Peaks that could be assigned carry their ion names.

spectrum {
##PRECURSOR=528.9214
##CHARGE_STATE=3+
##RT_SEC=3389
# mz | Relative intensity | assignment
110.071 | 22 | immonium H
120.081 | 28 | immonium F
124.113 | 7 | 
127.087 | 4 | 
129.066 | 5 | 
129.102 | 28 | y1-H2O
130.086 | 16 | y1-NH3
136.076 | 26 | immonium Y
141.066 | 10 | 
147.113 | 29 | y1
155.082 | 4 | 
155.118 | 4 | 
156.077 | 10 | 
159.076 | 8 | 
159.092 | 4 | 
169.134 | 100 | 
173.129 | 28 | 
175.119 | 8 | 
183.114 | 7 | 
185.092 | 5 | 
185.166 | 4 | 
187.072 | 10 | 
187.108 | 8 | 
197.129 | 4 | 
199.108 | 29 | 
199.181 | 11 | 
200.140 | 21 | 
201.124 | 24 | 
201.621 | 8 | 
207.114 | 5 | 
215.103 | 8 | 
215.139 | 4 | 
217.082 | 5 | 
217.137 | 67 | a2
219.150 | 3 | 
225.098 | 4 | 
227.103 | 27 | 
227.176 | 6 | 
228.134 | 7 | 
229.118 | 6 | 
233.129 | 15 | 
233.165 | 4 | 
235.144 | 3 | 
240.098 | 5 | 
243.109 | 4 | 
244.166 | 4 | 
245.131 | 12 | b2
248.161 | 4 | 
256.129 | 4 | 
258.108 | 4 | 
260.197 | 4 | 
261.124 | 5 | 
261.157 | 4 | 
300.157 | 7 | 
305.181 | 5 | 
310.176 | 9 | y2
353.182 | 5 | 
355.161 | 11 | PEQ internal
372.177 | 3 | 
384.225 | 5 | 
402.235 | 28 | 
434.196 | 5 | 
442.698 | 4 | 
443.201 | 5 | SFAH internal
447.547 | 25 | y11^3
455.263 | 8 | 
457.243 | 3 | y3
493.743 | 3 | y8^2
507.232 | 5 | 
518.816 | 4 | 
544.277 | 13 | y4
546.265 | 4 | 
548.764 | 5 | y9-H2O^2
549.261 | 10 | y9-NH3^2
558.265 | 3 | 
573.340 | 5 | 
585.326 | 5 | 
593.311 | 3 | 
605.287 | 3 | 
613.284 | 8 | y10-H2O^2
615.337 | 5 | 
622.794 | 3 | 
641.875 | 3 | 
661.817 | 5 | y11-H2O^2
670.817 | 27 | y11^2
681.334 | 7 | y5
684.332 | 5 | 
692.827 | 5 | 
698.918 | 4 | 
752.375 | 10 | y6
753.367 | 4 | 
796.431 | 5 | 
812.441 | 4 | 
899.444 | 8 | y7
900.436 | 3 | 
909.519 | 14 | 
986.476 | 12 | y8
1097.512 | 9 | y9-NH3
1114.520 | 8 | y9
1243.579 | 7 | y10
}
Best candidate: LMPEQSFAHSFYK (99%)
Precursor mass error: -1.2 ppm
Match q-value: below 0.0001
Protein's organism: Mus musculus
Neutral mass: 1583.742 Da
Residues whose order the peaks leave open: L1-M2

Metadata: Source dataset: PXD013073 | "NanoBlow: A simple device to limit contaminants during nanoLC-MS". The sample material stems from Mus musculus. Whole mouse brain lysed in SDC, reduced/alkylated, trypsin digested, HLB-SPE cleanup; Easy-nLC 1000 with 7 cm C18-AQ column, 12 or 120 min gradients, Q Exactive positive mode, top-15 DDA HCD. Recorded for this sample: material: brain tryptic digest; dose: 100 ng peptide injected. Digested with trypsin. The instrument in this experiment was Q Exactive; ions were fragmented by HCD.